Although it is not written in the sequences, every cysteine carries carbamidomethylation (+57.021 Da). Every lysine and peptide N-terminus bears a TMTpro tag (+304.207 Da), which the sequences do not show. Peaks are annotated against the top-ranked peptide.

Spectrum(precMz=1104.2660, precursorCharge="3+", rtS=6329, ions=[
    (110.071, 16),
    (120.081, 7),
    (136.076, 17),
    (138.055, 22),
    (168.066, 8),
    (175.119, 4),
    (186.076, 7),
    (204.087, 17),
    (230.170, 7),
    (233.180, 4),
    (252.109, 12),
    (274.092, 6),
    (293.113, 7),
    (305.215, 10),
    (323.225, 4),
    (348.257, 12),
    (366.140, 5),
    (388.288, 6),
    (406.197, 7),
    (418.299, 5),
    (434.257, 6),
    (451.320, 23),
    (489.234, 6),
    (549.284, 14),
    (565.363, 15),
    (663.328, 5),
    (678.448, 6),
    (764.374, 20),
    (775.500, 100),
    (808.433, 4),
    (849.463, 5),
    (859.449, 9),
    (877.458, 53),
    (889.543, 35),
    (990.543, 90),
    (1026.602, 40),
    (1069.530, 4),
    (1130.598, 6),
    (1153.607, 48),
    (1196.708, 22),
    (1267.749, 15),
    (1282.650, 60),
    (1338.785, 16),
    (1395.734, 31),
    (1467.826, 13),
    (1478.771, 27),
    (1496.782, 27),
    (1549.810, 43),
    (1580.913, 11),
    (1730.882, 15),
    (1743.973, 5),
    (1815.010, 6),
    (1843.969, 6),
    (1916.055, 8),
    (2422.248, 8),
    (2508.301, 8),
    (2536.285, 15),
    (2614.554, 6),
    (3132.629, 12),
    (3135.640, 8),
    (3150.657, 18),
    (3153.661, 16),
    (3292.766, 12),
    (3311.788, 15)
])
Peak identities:
| m/z | ion |
|---|---|
| 451.320 | y1 +K |
| 565.363 | y2 +N |
| 678.448 | y3 +L |
| 775.500 | y4 +P |
| 889.543 | y5 +N |
| 1026.602 | y6 +H |
| 1196.708 | y8 +GI |
| 1267.749 | y9 +A |
| 1338.785 | y10 +A |
| 1467.826 | y11 +E |
| 1580.913 | y12 +L |
| 1743.973 | y13 +Y |
| 1815.010 | y14 +A |
| 1916.055 | y15 +T |
| 434.257 | b1 +E |
| 549.284 | b2 +D |
| 663.328 | b3 +N |
| 764.374 | b4 +T |
| 877.458 | b5 +L |
| 990.543 | b6 +L |
| 1153.607 | b7 +Y |
| 1282.650 | b8 +E |
| 1395.734 | b9 +I |
| 1496.782 | b10 +T |
| 1730.882 | b12 +AY |
| 1843.969 | b13 +L |
| 2422.248 | b19 |
| 2536.285 | b20 +N |
| 859.449 | b5-H2O |
| 1478.771 | b10-H2O |
| 1549.810 | b11-H2O |
| 849.463 | a5 |
| 2508.301 | a20 |
| 252.109 | int(HN) |
| 293.113 | int(YE) |
| 406.197 | int(LYE) |
| 110.071 | H immonium |
| 136.076 | Y immonium |
| 305.215 | intact tag |
Rank 1: EDNTLLYEITAYLEAAGIHNPLNK
Confidence in the match: very strong
Mods: only the fixed ones
Monoisotopic mass: 3309.7742 Da
Explained intensity: 80%

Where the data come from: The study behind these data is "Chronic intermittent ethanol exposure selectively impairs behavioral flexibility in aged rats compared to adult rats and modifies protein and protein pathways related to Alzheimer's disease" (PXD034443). The sample originates from Rattus norvegicus. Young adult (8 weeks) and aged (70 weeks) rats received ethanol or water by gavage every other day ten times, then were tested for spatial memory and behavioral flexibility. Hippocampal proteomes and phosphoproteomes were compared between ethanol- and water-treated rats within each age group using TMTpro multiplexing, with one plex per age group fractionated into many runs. The sample: material: hippocampus; time: aged (70 weeks old at start); tmt mix: ethanol gavage and water gavage rats; fraction: 13. The proteins had been digested by trypsin. For these measurements the instrument was Q Exactive HF.